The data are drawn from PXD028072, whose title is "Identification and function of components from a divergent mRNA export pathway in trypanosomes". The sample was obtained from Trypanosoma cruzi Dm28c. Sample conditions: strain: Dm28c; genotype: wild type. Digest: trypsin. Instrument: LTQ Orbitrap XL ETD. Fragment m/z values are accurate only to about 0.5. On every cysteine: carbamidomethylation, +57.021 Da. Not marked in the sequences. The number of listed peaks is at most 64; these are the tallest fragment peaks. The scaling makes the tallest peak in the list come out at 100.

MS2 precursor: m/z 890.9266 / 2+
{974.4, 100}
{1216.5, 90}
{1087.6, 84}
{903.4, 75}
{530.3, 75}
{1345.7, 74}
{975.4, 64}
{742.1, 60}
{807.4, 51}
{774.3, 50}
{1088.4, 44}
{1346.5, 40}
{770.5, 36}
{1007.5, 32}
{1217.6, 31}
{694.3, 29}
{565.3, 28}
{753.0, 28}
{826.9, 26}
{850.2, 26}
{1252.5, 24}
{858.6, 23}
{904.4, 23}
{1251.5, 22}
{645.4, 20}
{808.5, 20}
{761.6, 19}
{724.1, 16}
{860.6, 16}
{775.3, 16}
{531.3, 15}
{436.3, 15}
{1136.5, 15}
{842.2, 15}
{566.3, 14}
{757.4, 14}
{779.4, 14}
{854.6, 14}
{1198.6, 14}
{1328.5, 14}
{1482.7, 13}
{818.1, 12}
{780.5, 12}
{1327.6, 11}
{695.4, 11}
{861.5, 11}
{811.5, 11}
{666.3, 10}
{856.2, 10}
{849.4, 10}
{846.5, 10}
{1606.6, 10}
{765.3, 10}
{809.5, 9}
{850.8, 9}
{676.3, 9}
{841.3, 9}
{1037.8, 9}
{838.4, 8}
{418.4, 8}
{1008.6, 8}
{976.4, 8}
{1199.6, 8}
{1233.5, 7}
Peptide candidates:
- AGIGHEELAEEDNLQR, probability 99%
Formula: C73H117N23O29
Error: -0.1 ppm
Matched intensity: 78%
Bond coverage: 12 of 15
From protein: Uncharacterized protein (TCDM_04545, V5B0R0)
Location: 265-280
Protein's organism: Trypanosoma cruzi
Measured neutral mass: 1779.839 Da
Residues the ladder does not order: A1-G2, N13-Q15
Fragment matches:
{974.4, 100} [y8]
{1216.5, 90} [y10]
{1087.6, 84} [y9]
{903.4, 75} [y7]
{530.3, 75} [y4]
{1345.7, 74} [y11]
{975.4, 64} [y8 isotope]
{742.1, 60} [y12 2+]
{807.4, 51} [b8]
{774.3, 50} [y6]
{1088.4, 44} [y9 isotope]
{1346.5, 40} [y11 isotope]
{770.5, 36} [y13 2+]
{1007.5, 32} [b10]
{1217.6, 31} [y10 isotope]
{694.3, 29} [b7]
{565.3, 28} [b6]
{753.0, 28} [unknown]
{826.9, 26} [y14 2+]
{850.2, 26} [unknown]
{1252.5, 24} [unknown]
{858.6, 23} [unknown]
{904.4, 23} [y7 isotope]
{1251.5, 22} [b12]
{645.4, 20} [y5]
{808.5, 20} [b8 isotope]
{761.6, 19} [unknown]
{724.1, 16} [unknown]
{860.6, 16} [unknown]
{775.3, 16} [y6 isotope]
{531.3, 15} [y4 isotope]
{436.3, 15} [b5]
{1136.5, 15} [b11]
{842.2, 15} [unknown]
{566.3, 14} [unknown]
{757.4, 14} [y6-NH3]
{779.4, 14} [a8]
{854.6, 14} [unknown]
{1198.6, 14} [unknown]
{1328.5, 14} [unknown]
{1482.7, 13} [y12]
{818.1, 12} [y14-H2O 2+]
{780.5, 12} [unknown]
{1327.6, 11} [y11-H2O]
{695.4, 11} [b7 isotope]
{861.5, 11} [unknown]
{811.5, 11} [unknown]
{666.3, 10} [a7]
{856.2, 10} [unknown]
{849.4, 10} [unknown]
{846.5, 10} [unknown]
{1606.6, 10} [b15]
{765.3, 10} [unknown]
{809.5, 9} [unknown]
{850.8, 9} [unknown]
{676.3, 9} [b7-H2O]
{841.3, 9} [unknown]
{1037.8, 9} [unknown]
{838.4, 8} [unknown]
{418.4, 8} [unknown]
{1008.6, 8} [b10 isotope]
{976.4, 8} [unknown]
{1199.6, 8} [unknown]
{1233.5, 7} [b12-H2O]